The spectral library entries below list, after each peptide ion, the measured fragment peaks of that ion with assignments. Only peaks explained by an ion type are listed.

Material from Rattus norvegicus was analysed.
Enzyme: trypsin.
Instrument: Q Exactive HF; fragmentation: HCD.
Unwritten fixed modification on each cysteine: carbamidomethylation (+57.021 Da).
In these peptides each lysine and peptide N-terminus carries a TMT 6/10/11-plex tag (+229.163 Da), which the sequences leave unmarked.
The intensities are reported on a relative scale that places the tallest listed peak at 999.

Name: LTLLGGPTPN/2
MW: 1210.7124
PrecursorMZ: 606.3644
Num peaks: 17
133.061 71 y1
171.113 71 internal-LG
181.097 37 internal-PT-18
199.108 41 internal-PT
213.087 132 y2-17
230.114 999 y2
230.170 316 cleaved tag
315.260 68 a1
343.255 144 b1
444.305 107 b2
529.392 45 a3
557.387 159 b3
670.472 206 b4
727.495 166 b5
784.514 319 b6
881.561 27 b7
982.611 176 b8
Certainty: 99%